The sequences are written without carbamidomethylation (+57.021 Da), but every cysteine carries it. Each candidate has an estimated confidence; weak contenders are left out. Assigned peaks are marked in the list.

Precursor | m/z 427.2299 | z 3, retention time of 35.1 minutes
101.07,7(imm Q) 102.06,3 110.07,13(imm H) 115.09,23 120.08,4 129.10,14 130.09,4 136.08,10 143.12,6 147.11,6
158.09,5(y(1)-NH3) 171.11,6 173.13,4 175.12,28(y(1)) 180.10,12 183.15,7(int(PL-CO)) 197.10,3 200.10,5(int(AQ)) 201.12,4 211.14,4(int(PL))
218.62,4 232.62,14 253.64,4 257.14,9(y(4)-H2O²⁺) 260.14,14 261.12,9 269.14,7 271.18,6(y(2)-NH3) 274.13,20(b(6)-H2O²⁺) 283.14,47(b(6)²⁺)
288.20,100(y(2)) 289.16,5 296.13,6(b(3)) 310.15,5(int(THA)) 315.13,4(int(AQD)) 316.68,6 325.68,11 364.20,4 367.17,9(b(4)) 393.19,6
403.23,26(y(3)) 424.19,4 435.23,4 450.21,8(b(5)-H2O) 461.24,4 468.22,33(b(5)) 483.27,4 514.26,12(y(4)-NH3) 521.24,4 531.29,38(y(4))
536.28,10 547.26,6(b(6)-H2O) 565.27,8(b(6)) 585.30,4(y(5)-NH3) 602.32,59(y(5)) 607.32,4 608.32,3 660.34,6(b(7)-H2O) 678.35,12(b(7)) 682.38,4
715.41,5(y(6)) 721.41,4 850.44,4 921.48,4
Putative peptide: GTHATPLAQDIR
Match probability: 0.99
Mods: none | Mass error: -0.1 ppm | Share of listed intensity explained: 68% | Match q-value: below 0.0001 | Order taken from the database: G1-H3

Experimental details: Sample organism: Marchantia polymorpha. Conditions of this sample: run type: fraction series; material: thallus with rhizoids; pooled conditions: Tak-1, Tak-2, Mpfer-1, Mpmri-1; extract: strong cation exchange fractionation; fraction: SCX fraction 8. Cleaved with trypsin. Fragmentation by HCD; spectra measured on Q Exactive Plus.